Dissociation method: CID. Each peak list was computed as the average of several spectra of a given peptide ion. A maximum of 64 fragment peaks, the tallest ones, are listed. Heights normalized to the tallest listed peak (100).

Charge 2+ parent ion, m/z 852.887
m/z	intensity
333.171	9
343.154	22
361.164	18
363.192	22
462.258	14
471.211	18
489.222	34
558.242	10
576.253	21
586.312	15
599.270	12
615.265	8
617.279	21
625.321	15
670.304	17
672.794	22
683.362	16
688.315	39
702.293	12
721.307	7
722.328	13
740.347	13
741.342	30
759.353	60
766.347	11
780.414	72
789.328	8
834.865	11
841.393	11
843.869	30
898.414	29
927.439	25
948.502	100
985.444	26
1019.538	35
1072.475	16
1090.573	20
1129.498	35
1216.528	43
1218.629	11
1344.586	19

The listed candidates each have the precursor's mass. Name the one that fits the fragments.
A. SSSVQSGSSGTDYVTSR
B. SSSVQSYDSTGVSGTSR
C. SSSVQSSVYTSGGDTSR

Candidate A. The b and y ions that match come to 16 for A, 9 for B and 9 for C.

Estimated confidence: 99%
Assignments:
1216.528 y12
1129.498 y11
489.222 b5
843.869 precursor-H2O++
898.414 y8
985.444 y9
672.794 y13++
363.192 y3
343.154 b4-H2O
576.253 b6
1344.586 y13
361.164 b4
471.211 b5-H2O
1072.475 y10
625.321 y5
462.258 y4
722.328 y14++
740.347 y6
702.293 b8-H2O
841.393 y7
558.242 b6-H2O
333.171 a4
789.328 b9-H2O
615.265 b7-H2O